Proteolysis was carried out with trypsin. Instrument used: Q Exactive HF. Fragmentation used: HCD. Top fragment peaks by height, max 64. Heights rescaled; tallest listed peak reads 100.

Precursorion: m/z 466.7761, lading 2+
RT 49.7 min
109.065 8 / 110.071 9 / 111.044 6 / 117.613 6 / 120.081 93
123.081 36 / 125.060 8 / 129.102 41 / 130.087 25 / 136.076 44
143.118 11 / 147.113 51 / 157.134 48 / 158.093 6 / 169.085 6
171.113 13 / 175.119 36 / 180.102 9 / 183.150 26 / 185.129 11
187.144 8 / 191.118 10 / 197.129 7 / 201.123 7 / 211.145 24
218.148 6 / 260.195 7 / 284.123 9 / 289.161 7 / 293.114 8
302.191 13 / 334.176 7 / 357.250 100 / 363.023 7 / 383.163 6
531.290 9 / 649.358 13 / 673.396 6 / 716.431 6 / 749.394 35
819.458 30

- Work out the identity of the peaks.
  y1 +K 147.11; y2 +I 260.20; y3 +P 357.25; y5 +YE 649.36; y7 +GL 819.46; b2 +LG 171.11; y1-H2O 129.10; y1-NH3 130.09; a2 143.12; int(GLY) 334.18; immonium Y 136.08

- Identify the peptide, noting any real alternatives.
  LGLYEPIK
Probability: 99%

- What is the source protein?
  Uncharacterized protein (PTTT1_LOCUS12726, A0A8J9S1X8), residues 49 to 56.

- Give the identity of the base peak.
  m/z 357.250 is y3: the last 3 residues (PIK), charge 1+.